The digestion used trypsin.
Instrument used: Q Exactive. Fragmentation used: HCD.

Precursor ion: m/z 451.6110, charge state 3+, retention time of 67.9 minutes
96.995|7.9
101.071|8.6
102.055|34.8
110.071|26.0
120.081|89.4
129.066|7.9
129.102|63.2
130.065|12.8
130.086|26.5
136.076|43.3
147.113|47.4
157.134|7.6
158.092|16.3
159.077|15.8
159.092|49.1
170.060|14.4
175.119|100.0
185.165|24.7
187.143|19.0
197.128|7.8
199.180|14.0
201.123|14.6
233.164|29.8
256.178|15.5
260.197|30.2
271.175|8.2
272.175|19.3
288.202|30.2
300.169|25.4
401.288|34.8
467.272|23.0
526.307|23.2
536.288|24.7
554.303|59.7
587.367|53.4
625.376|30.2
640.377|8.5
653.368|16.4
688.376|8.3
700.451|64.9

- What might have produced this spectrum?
  RVPNSVLWLLR
Probability: 0.99

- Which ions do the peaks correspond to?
  120.08 b2-NH3++, 158.09 y1-NH3, 159.09 immonium W, 175.12 y1, 197.13 int VP, 256.18 b2, 271.18 y2-NH3, 272.18 int LW-CO, 288.20 y2, 300.17 int LW, 401.29 y3, 467.27 b4, 526.31 a5, 536.29 b5-H2O, 554.30 b5, 587.37 y4, 625.38 a6, 653.37 b6, 700.45 y5